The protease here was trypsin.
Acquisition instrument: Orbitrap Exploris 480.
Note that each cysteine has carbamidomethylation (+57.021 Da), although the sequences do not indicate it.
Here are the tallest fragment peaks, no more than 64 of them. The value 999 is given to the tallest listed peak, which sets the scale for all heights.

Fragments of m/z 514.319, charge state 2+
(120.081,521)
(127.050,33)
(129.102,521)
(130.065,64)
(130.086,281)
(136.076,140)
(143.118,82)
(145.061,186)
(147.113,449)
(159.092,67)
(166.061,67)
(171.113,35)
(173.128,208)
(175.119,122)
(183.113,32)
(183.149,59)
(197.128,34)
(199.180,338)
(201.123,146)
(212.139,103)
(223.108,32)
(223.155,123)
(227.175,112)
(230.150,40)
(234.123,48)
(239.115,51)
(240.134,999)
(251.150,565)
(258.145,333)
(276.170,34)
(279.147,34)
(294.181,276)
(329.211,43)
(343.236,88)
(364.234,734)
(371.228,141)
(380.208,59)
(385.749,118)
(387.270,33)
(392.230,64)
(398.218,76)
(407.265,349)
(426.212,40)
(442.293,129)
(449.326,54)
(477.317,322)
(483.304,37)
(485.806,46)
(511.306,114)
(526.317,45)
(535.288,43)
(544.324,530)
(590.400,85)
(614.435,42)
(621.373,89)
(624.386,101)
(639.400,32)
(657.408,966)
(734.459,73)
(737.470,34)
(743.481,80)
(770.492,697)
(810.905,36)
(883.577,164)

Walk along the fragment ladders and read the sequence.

The uncharged mass of the precursor at m/z 514.319 (2+) is 1026.623 Da.

y-ion series, C-terminus onward, starting at 19.018 (water plus a proton):
y1 147.113: +128.095 = K
y2 294.181: +147.068 = F
y3 407.265: +113.084 = L/I
y4 544.324: +137.059 = H
y5 657.408: +113.084 = L/I
y6 770.492: +113.084 = L/I
y7 883.577: +113.085 = L/I
Remaining mass between the last y ion and MH+: 144.05 = possibly G + S (order not shown)

With a proton (1.007) as the starting point, the b ladder from the N-terminus reads:
b2 145.061: +144.054 = possibly G + S (order not shown)
b3 258.145: +113.084 = L/I
b4 371.228: +113.083 = L/I
b6 621.373: +250.145 = possibly H + L/I (order not shown)
b7 734.459: +113.086 = L/I
From the final b ion to the full peptide (MH+, water subtracted): 275.16 = possibly F + K (order not shown)

That gives {144.054}LLLHLFK; these steps do not settle the rest. I and L are not distinguished.

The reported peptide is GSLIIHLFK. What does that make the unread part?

Gap 144.054 -> GS (144.053)
Calculated mass 1026.623 Da; observed 1026.623 Da.

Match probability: 99%
Annotated peaks: 120.081 is Imm-F, 127.050 is b2-18, 129.102 is y1-18, 130.086 is y1-17, 145.061 is b2, 147.113 is y1, 173.128 is internal-SL-28, 183.113 is internal-SL-18, 199.180 is internal-LI-28, 201.123 is internal-SL, 223.155 is internal-IH-28, 227.175 is internal-LI, 230.150 is a3, 240.134 is b3-18, 251.150 is internal-IH, 258.145 is b3, 276.170 is y2-18, 294.181 is y2, 329.211 is y5(2+), 343.236 is a4, 364.234 is internal-IIH, 371.228 is b4, 385.749 is y6(2+), 398.218 is internal-HLF, 407.265 is y3, 442.293 is y7(2+), 477.317 is internal-LIIH, 485.806 is y8(2+), 511.306 is internal-IHLF, 526.317 is y4-18, 544.324 is y4, 621.373 is b6, 657.408 is y5, 734.459 is b7, 770.492 is y6, 883.577 is y7